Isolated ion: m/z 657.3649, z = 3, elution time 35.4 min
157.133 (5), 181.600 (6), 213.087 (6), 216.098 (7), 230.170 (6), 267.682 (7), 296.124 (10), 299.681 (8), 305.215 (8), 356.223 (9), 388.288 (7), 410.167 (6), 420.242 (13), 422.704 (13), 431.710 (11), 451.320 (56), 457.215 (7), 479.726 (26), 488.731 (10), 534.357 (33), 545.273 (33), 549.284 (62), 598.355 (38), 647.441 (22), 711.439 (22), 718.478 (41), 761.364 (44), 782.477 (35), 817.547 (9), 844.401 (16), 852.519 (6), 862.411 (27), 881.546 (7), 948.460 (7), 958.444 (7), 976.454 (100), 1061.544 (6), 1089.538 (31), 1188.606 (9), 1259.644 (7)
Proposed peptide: (tmtpro)-DEPDTNLVALM(ox)K(tmtpro)
Match confidence: confident, 99%
Precursor error: +2.1 ppm | Explained intensity: 81% | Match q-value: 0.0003 | From protein: Activator of 90 kDa heat shock protein ATPase homolog 1 (Ahsa1, Q8BK64) | Location: 126-137 | Taxon: Mus musculus | Order not shown by the fragments: P3-D4
Explained peaks:
157.133 5 ?
181.600 6 ?
213.087 6 internal PD
216.098 7 internal TN
230.170 6 ?
267.682 7 y2-CH4SO++
296.124 10 ?
299.681 8 y2++
305.215 8 tag ion
356.223 9 y3++
388.288 7 ?
410.167 6 ?
420.242 13 b1
422.704 13 ?
431.710 11 ?
451.320 56 y1
457.215 7 ?
479.726 26 ?
488.731 10 ?
534.357 33 y2-CH4SO
545.273 33 ?
549.284 62 b2
598.355 38 y2
647.441 22 y3-CH4SO
711.439 22 y3
718.478 41 y4-CH4SO
761.364 44 b4
782.477 35 y4
817.547 9 y5-CH4SO
844.401 16 b5-H2O
852.519 6 ?
862.411 27 b5
881.546 7 y5
948.460 7 a6
958.444 7 b6-H2O
976.454 100 b6
1061.544 6 a7
1089.538 31 b7
1188.606 9 b8
1259.644 7 b9

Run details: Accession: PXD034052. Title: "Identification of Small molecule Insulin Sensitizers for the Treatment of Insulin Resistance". The material is from Mus musculus. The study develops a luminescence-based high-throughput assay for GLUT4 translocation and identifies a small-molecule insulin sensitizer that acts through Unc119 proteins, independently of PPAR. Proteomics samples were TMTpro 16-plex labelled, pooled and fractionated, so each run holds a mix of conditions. The sample: multiplex: pooled TMTpro-16plex channels of mixed experimental conditions. Peptides were generated by digestion with trypsin. For these measurements the instrument was Orbitrap Eclipse and fragmentation was done by HCD.